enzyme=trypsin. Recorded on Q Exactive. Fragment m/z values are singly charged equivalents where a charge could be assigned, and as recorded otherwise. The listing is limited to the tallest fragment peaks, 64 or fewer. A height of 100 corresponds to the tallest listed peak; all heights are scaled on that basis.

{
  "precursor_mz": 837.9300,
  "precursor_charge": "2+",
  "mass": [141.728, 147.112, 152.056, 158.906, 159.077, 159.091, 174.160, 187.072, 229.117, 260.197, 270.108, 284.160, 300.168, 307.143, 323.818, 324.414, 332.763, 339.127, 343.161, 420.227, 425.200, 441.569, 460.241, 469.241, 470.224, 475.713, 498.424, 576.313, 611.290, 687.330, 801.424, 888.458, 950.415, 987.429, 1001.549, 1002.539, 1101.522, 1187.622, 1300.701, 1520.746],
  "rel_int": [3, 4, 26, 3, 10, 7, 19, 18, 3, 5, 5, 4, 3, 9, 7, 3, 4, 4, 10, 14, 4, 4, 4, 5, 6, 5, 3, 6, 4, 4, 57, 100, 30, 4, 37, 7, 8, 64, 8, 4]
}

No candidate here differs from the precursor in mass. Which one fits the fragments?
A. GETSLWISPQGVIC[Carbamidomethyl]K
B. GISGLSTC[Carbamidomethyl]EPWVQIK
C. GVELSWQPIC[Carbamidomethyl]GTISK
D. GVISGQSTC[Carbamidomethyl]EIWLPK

Candidate A, GETSLWISPQGVIC[Carbamidomethyl]K. Matched ions (b and y): 10 for A, 2 for B, 1 for C and 1 for D.

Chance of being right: 99%
Peak assignments:
y1	147.112
a2	159.077
W immonium	159.091
b2	187.072
b3-18	270.108
LW internal	300.168
y2	307.143
y3	420.227
b5-18	470.224
y5	576.313
y7	801.424
y8	888.458
y9	1001.549
y10	1187.622
y11	1300.701